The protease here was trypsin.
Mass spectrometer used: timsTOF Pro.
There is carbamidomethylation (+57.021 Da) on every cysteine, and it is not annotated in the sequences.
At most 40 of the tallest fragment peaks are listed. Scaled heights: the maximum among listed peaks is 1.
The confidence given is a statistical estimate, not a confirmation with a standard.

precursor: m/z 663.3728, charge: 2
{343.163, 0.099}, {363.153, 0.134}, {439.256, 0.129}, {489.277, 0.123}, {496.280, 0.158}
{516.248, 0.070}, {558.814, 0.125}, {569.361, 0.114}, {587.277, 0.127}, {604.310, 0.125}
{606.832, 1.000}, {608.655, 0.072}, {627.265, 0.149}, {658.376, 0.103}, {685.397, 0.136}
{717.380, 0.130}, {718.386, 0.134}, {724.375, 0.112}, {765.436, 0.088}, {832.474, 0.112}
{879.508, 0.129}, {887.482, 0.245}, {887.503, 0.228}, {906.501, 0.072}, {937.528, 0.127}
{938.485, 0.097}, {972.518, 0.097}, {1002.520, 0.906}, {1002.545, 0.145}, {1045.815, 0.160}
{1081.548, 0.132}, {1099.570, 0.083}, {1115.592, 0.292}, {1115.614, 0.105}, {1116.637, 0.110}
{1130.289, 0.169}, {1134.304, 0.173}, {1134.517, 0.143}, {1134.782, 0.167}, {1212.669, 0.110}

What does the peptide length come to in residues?
Residue count: 12.

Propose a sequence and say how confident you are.
IPIDGLIDSLNR [99%]

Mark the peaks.
439.256,b4
489.277,y4
496.280,b5
587.277,y5-17
604.310,y5
606.832,y11^2+
717.380,y6
887.503,y8
906.501,b9-18
1002.520,y9
1115.614,y10
1212.669,y11

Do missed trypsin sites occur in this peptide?
There are none.

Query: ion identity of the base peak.
The ion observed at m/z 606.832 is y11^2+. It represents the last 11 residues (PIDGLIDSLNR), charge 2+.

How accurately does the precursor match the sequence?
Compared with the calculated m/z (663.3748), the error amounts to -3.0 ppm.

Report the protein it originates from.
Msb2 protein (DAPK24_014000, A0AAV5R0S8, Pichia kluyveri), residues 853 to 864.